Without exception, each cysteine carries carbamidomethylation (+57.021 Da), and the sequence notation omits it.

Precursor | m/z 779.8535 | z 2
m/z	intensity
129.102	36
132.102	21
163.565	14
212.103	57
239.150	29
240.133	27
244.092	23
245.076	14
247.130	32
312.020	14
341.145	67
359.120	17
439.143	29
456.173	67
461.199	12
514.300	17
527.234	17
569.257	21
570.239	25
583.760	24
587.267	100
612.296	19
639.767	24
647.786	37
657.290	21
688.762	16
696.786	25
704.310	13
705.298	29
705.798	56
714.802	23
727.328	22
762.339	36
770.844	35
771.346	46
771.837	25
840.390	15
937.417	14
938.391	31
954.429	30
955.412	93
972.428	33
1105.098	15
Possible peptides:
1) QKKEDDNNPNEDL, highly likely, 90%
Explained intensity: 72%
Backbone bonds with an ion: 4 of 12
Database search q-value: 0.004
Neutral mass: 1557.692 Da
Stretches of unproven order: Q1-E4, D5-N8, P9-E11
Peak assignments:
y5 587.267
b8-NH3 955.412
internal PNED 456.173
internal PNE 341.145
internal NP 212.103
b12-NH3(2+) 705.798
p-NH3(2+) 771.346
b11-H2O(2+) 647.786
p-H2O(2+) 770.844
b8 972.428
y2 247.130
b8-H2O 954.429
b2-H2O 239.150
b12-H2O(2+) 705.298
b2-NH3 240.133
y5-NH3 570.239
b10-NH3(2+) 583.760
internal NE 244.092
b6-NH3 727.328
y5-H2O 569.257
y1 132.102
b5-NH3 612.296
internal NED 359.120
b4 514.300
b7-H2O 840.390
internal ED 245.076

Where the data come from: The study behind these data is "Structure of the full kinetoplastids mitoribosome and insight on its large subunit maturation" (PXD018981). Species listed for the study: Leishmania tarentolae and Trypanosoma cruzi cruzi. Proteolytic enzyme: trypsin. Recorded on Q Exactive.